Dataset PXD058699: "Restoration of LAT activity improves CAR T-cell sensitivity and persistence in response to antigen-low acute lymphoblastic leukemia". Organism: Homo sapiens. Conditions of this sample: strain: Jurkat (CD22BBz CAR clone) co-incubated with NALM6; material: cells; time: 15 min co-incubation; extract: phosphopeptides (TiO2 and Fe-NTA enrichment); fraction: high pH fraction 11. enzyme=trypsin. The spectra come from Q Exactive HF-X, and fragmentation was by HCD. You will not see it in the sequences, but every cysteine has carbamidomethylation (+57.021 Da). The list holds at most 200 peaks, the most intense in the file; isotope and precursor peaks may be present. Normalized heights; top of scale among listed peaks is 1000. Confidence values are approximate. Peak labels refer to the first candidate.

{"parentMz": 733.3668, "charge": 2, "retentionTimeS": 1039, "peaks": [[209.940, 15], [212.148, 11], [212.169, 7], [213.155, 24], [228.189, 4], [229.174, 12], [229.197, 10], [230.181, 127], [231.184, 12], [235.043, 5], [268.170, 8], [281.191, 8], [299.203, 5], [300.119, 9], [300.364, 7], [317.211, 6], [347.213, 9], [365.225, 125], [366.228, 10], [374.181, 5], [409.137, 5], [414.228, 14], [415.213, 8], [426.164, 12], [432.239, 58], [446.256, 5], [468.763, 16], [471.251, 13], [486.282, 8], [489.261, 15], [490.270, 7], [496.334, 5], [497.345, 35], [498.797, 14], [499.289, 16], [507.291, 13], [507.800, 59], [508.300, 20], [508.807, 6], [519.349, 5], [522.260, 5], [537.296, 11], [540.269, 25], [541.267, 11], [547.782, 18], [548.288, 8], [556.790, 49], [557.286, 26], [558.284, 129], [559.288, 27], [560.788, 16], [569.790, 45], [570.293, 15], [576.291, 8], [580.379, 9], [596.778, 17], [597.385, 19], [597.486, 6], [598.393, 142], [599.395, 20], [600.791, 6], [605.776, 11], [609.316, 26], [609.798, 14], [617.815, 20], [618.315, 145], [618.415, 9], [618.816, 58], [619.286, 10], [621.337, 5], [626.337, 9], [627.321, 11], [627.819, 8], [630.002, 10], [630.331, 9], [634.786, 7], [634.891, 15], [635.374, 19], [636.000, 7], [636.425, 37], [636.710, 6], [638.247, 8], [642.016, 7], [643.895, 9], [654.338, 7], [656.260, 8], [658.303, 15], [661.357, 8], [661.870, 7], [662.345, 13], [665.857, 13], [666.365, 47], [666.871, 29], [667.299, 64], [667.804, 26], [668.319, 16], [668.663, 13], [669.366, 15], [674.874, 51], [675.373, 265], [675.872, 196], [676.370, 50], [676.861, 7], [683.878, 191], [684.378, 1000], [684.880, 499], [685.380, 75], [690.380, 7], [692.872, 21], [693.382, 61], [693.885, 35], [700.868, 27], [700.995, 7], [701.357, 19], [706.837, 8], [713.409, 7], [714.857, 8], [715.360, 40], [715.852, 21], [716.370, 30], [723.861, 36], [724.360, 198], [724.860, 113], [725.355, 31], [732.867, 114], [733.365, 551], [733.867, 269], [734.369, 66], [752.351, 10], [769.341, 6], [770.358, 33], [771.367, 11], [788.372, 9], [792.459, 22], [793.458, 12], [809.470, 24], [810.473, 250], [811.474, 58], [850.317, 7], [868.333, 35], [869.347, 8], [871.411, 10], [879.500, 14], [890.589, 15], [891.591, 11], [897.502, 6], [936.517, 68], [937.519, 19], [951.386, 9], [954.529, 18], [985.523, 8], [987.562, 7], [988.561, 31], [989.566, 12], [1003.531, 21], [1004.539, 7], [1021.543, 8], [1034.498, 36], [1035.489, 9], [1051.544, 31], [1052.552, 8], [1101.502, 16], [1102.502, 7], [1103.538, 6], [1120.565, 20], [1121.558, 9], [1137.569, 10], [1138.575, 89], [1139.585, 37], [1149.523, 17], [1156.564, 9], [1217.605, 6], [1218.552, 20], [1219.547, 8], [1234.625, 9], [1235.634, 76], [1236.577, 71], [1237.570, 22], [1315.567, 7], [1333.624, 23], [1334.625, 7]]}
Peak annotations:
y2+ +SR(+6.02)	268.170
y3+ +P	365.225
y4+ +K(+4.03)	497.345
y5+ +T	598.393
y7+ +PD	810.473
y9+ +GS(+79.97)	1034.498
y10+ +D	1149.523
y12+ +PS	1333.624
y12++	667.299
b2+ +K(+4.03)P	230.181
b3+ +S	317.211
b4+ +D	432.239
b5+ +G	489.261
b6+ +S(+79.97)	656.260
b8+ +PD	868.333
b10+ +TK(+4.03)	1101.502
y3-H2O+	347.213
y5-H2O+	580.379
y7-H2O+	792.459
y8-H3PO4+	879.500
y9-H3PO4+	936.517
y9-H3PO4++	468.763
y10-H3PO4+	1051.544
y11-H3PO4+	1138.575
y11-H2O+	1218.552
y11-H3PO4++	569.790
y12-H3PO4+	1235.634
y12-H3PO4++	618.315
y12-H2O++	658.303
b2-H2O+	212.169
b2-NH3+	213.155
b3-H2O+	299.203
b4-H2O+	414.228
b4-NH3+	415.213
b5-H2O+	471.251
b6-H3PO4+	558.284
b6-H2O+	638.247
b8-H3PO4+	770.358
b8-NH3++	426.164
b9-H3PO4+	871.411
b9-H2O+	951.386
b10-H3PO4+	1003.531
b12-NH3++	634.786
prec-H3PO4++	684.378
prec-H2O++	724.360
prec++	733.365
PSD internal	300.119
PDTK(+4.03) internal	446.256
b2+ isotope	231.184
y3+ isotope	366.228
b6-H3PO4+ isotope	559.288
y11-H3PO4++ isotope	570.293
y5+ isotope	599.395
y12-H3PO4++ isotope	618.816
y12++ isotope	667.804
prec-H3PO4++ isotope	684.880
prec-H3PO4++ 2nd isotope	685.380
prec-H2O++ isotope	724.860
prec-H2O++ 2nd isotope	725.355
prec++ isotope	733.867
prec++ 2nd isotope	734.369
b8-H3PO4+ isotope	771.367
y7-H2O+ isotope	793.458
y7+ isotope	811.474
y9-H3PO4+ isotope	937.519
b10-H3PO4+ isotope	1004.539
y10-H3PO4+ isotope	1052.552
b10+ isotope	1102.502
y11-H3PO4+ isotope	1139.585
y11-H2O+ isotope	1219.547
y12+ isotope	1334.625
Leading candidate: K(+4.03)PSDGS(+79.97)PDTK(+4.03)PSR(+6.02) (firm)
Modified residues: a SILAC label on K1, phosphorylation on S6, a SILAC label on K10 and a heavy SILAC label on R13 | Chemical formula: C50[13C]6H87[2H]8N18O25P | Calculated mass: 1464.7157 Da | Error: +2.3 ppm | Bond coverage: 10 of 12 | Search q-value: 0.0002 | Precursor neutral mass: 1464.719 Da